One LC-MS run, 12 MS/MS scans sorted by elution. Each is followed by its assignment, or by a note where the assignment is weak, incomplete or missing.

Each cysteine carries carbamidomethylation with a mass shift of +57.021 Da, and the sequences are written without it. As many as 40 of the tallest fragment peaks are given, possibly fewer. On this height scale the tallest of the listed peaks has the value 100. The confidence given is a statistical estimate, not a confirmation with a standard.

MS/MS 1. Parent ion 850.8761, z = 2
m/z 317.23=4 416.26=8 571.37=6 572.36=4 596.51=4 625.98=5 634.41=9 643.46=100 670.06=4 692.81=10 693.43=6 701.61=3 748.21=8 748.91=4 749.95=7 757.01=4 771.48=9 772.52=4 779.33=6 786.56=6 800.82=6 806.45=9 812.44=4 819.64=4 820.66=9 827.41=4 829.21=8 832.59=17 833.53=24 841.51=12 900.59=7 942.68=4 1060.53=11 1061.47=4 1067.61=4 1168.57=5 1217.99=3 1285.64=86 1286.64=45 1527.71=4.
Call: TSQVPQCEHCEAVR [confident, 99%]
Backbone bonds with an ion: 7 of 13; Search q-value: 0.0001; Measured neutral mass: 1699.738 Da
Peak identities: b3 at 317.23, b4 at 416.26, y5 at 634.41, y10++ at 643.46, y11++ at 692.81, y12++ at 757.01, y6 at 771.48, y6 13C at 772.52, precursor-H2O++ at 841.51, y7 at 900.59, y8 at 1060.53, y8 13C at 1061.47, b9 at 1067.61, y10 at 1285.64, y10 13C at 1286.64

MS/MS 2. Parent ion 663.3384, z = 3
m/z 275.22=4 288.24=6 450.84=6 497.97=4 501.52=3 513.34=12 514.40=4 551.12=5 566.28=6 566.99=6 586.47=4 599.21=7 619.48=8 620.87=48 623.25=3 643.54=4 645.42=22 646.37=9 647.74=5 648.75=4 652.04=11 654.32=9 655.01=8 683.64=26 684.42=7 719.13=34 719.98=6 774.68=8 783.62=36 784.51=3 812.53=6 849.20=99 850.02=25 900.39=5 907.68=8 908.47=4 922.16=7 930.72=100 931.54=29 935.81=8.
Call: KYMEAGHAVTPTEELRR [confident, 99%]
Backbone bonds with an ion: 10 of 16; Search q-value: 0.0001; Measured neutral mass: 1986.993 Da
Peak identities: b2-NH3 at 275.22, y7++ at 450.84, y8++ at 501.52, y10++ at 586.47, y16+++ at 620.87, b5 at 623.25, y11++ at 655.01, y12++ at 683.64, y13++ at 719.13, y14-H2O++ at 774.68, y14++ at 783.62, y15++ at 849.20, y7 at 900.39, b16++ at 907.68, y16++ at 930.72

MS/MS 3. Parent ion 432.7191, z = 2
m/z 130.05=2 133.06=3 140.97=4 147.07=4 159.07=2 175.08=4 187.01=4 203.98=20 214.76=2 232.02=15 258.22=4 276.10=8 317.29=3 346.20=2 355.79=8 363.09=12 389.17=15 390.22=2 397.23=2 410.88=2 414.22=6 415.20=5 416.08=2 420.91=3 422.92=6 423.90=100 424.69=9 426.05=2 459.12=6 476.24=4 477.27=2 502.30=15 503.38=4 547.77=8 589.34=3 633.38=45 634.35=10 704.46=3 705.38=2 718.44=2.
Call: CAMLLEK [confident, 99%]
Backbone bonds with an ion: 6 of 6; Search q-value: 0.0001; Measured neutral mass: 863.424 Da
Peak identities: a1 at 133.06, y1 at 147.07, a2 at 203.98, b2 at 232.02, y2 at 276.10, y5++ at 317.29, b3 at 363.09, y3 at 389.17, y3 13C at 390.22, precursor-H2O++ at 423.90, b4 at 476.24, y4 at 502.30, y4 13C at 503.38, b5 at 589.34, y5 at 633.38, y5 13C at 634.35, y6 at 704.46

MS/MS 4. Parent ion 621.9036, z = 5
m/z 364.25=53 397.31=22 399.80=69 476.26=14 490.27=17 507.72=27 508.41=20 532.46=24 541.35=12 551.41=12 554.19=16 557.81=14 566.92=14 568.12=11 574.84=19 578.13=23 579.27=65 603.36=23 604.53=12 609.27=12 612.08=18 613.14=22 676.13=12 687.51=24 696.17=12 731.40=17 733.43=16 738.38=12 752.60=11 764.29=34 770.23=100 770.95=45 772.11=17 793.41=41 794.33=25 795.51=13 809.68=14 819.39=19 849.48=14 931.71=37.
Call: RGVYHNAPSVYPFVKPFHDTPYDQDR [fairly confident, 90%]
Backbone bonds with an ion: 9 of 25; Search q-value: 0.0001; Measured neutral mass: 3104.482 Da
Peak identities: b6++ at 364.25, y6++ at 397.31, b7++ at 399.80, b4 at 476.26, b10++ at 541.35, b5 at 613.14, y5 at 696.17, y19+++ at 770.23, y6 at 793.41, y13++ at 809.68, y15++ at 931.71

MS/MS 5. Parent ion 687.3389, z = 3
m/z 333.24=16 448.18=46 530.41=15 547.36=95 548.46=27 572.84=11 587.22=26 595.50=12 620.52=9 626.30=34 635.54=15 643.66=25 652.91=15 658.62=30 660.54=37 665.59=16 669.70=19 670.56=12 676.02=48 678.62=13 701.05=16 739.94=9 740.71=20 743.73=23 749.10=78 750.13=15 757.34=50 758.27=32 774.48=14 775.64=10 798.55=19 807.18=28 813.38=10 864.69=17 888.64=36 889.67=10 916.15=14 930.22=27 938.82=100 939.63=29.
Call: SPPNDKEQYLNNLVDTGR [confident, 99%]
Backbone bonds with an ion: 8 of 17; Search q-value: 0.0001; Measured neutral mass: 2058.995 Da
Peak identities: y3 at 333.24, y4 at 448.18, b9++ or y5-NH3 at 530.41, y5 at 547.36, y5 13C at 548.46, b10++ at 587.22, y16+++ at 626.30, y17+++ at 658.62, y6 at 660.54, b12++ at 701.05, b13++ at 757.34, y7 at 774.48, b14++ at 807.18, b15++ at 864.69, y8 at 888.64, y8 13C at 889.67, y16++ at 938.82

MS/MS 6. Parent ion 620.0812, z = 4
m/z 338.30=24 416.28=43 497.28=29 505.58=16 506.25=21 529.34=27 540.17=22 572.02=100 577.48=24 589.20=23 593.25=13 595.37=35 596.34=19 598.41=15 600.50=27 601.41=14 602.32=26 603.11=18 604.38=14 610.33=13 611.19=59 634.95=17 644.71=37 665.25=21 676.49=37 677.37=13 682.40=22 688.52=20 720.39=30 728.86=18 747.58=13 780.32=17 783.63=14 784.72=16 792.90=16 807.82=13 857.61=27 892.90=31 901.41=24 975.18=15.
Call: QPVVKPTPHPLEM[+15.9949]EMAFLLQR [tentative, 50%] / QPVVKPTPHPLEMEM[+15.9949]AFLLQR [doubtful, 35%]
Measured neutral mass: 2476.296 Da
Peak identities (best match): y3 at 416.28, y4 at 529.34, y5 at 676.49, y5 13C at 677.37, y6 or y12++ at 747.58, b16++ at 901.41, b17++ at 975.18

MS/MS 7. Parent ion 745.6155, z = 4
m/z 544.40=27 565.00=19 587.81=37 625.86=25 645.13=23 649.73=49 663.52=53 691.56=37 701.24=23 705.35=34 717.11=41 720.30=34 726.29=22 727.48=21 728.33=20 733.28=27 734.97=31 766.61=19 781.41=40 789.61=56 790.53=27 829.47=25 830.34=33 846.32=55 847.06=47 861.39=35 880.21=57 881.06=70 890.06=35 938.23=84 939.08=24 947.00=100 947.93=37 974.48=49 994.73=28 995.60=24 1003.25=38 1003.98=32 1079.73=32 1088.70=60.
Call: RTVANYVGLINSPEVFDDESDRPETR [fairly confident, 90%]
Backbone bonds with an ion: 9 of 25; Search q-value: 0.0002; Measured neutral mass: 2978.433 Da
Peak identities: b10++ at 544.40, b12++ at 645.13, b6 at 705.35, y19+++ at 726.29, y12++ at 733.28, y14++ at 846.32, b8 at 861.39, b16++ at 881.06, y15++ at 890.06, y16++ at 947.00, b9 at 974.48, y17++ at 1003.25, y19++ at 1088.70

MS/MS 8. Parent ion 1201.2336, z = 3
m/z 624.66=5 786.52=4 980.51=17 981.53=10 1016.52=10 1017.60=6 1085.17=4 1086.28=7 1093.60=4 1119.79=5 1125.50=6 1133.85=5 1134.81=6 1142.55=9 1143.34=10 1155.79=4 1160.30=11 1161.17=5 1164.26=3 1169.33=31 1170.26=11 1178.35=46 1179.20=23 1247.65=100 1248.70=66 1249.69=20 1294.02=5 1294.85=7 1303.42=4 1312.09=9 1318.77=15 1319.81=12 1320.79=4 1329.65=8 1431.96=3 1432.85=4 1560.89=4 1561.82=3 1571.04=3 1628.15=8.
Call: AYHQWSTAAPSAYDYTEVELAPGIFANDAISDK [fairly confident, 90%]
Backbone bonds with an ion: 8 of 32; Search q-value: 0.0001; Measured neutral mass: 3600.679 Da
Peak identities: y9 at 980.51, y9 13C at 981.53, b9 at 1016.52, b9 13C at 1017.60, b19++ at 1086.28, y10 at 1093.60, b20++ at 1142.55, b21-H2O++ at 1169.33, b21++ at 1178.35, y12 at 1247.65, y12 13C at 1248.70, y24++ at 1294.02, b24++ at 1312.09, y13 at 1318.77, y13 13C at 1319.81, y14 at 1431.96, y15 at 1560.89, y15 13C at 1561.82, b29++ at 1571.04

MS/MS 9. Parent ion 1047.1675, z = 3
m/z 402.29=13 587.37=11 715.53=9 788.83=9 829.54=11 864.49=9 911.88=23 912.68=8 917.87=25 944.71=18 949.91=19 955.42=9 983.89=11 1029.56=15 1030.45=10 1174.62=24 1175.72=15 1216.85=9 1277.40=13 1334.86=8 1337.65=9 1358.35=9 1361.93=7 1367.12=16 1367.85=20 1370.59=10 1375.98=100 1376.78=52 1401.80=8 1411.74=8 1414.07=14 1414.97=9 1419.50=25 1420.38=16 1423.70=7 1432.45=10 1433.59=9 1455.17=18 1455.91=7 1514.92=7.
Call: LYIPEMVFGHLLTSSNYDDDNQNAVAGR [fairly confident, 90%]
Backbone bonds with an ion: 13 of 27; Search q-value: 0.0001; Measured neutral mass: 3138.481 Da
Peak identities: y4 at 402.29, y6 at 587.37, y7 at 715.53, y8 at 829.54, y25+++ at 917.87, y9 at 944.71, y26+++ at 955.42, b17++ at 983.89, y11 at 1174.62, y11 13C at 1175.72, b22++ at 1277.40, y12 at 1337.65, y25++ at 1375.98, b12 at 1414.07, b12 13C at 1414.97, b25++ at 1419.50, y26++ at 1432.45, b26++ at 1455.17, b13 at 1514.92

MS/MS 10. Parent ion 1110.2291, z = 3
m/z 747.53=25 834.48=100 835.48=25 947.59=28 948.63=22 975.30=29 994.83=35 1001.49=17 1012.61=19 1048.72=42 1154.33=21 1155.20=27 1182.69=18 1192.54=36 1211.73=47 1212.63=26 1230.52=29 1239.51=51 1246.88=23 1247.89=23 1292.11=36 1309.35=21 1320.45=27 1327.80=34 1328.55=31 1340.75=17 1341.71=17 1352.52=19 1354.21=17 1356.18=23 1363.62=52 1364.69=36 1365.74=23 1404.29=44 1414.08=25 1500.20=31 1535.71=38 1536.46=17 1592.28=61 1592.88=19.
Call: DKLILNPTVTSDGAFSTDLEYTISQCGAALK [fairly confident, 90%]
Backbone bonds with an ion: 9 of 30; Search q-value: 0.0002; Measured neutral mass: 3327.665 Da
Peak identities: y7 at 747.53, y8 at 834.48, y9 at 947.59, b9 or b19++ at 994.83, y10 at 1048.72, b11 or b22-H2O++ at 1182.69, y11 at 1211.73, y11 13C at 1212.63, b24++ at 1292.11, y12 at 1340.75, y12 13C at 1341.71, b28++ at 1500.20, b29++ at 1535.71, b30++ at 1592.28

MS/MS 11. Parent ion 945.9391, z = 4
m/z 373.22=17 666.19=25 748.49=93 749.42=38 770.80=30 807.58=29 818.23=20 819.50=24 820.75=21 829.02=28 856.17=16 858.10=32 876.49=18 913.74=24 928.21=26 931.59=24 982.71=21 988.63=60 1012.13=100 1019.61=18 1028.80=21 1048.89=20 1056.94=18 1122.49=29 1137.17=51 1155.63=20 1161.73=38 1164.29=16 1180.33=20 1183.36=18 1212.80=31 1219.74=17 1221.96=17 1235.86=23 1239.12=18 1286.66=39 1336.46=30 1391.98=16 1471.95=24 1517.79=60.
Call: DFKPFDGISGFPNVETDRFANSLDEYAPYDPEK [fairly confident, 90%]
Backbone bonds with an ion: 8 of 32; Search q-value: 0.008; Measured neutral mass: 3779.727 Da
Peak identities: y3 at 373.22, y6 at 748.49, y6 13C at 749.42, b7 at 807.58, y7 at 819.50, b16++ at 876.49, y8 at 982.71, b18++ or b27+++ at 1012.13, b30+++ at 1137.17, y20++ at 1180.33, b22++ at 1221.96

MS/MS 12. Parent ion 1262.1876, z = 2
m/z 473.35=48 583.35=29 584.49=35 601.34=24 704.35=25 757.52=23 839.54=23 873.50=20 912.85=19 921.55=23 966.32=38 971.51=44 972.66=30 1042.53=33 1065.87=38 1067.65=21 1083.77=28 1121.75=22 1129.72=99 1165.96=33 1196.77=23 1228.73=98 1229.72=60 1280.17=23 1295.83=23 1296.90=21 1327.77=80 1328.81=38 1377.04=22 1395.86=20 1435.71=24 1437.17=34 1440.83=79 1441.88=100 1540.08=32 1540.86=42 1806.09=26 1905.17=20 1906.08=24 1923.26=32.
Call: EVGATANDLIVLVVSAVDGVQPQTK [fairly confident, 90%]
Backbone bonds with an ion: 10 of 24; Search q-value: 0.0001; Measured neutral mass: 2522.361 Da
Peak identities: y4 at 473.35, y5-H2O at 583.35, y5 at 601.34, y7 at 757.52, y9 at 971.51, y9 13C at 972.66, y10 at 1042.53, b11 at 1083.77, y11 at 1129.72, b12 at 1196.77, y12 at 1228.73, y12 13C at 1229.72, b13 at 1295.83, b13 13C at 1296.90, y13 at 1327.77, y13 13C at 1328.81, b14-H2O at 1377.04, y14 at 1440.83, y15 at 1540.08, b19-H2O at 1806.09, b20-H2O at 1905.17, b20 at 1923.26

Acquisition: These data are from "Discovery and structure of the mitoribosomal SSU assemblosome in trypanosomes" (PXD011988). This one is from Trypanosoma brucei brucei TREU927. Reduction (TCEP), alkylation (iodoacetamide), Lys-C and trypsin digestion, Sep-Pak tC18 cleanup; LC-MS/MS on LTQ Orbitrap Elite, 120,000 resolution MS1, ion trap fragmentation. Conditions of this sample: strain: TREU927; material: affinity-purified mitoribosomal small subunit assembly intermediate. Peptides were produced with trypsin as the protease. The data come from LTQ Orbitrap Elite. MS2 resolution: low (0.5 m/z tolerance).